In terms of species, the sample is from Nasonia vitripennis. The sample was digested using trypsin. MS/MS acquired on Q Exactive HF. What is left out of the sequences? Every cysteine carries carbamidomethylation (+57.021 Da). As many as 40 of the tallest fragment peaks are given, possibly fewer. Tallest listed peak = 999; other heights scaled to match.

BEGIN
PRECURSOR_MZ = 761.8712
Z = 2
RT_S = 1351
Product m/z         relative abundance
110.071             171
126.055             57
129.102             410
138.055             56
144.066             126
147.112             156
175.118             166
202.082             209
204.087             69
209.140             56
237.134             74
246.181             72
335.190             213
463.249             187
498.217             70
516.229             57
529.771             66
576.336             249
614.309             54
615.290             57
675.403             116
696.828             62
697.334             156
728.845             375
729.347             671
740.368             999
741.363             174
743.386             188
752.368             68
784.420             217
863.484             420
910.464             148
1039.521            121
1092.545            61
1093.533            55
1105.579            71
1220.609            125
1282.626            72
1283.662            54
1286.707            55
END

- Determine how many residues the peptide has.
  Its length is 14 residues.

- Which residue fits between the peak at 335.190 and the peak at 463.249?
  The gap comes to 128.059. The residue that fits is glutamine (Q), residue mass 128.059.

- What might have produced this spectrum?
  SNTDNQTSVIQSTK
Probability correct: 0.99

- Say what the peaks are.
  147.112: y1 +K, 335.190: y3 +ST, 463.249: y4 +Q, 576.336: y5 +I, 675.403: y6 +V, 863.484: y8 +TS, 1105.579: y10 +NQ, 1220.609: y11 +D, 202.082: b2 +SN, 129.102: y1-H2O

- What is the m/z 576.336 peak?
  m/z 576.336 is assigned as y5, that is, the last 5 residues (IQSTK), charge 1+.

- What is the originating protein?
  Ran-binding protein 9 (A0A7M7Q309), residues 339 to 352; number of other genes with the same peptide: 2.

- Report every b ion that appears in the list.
  b2.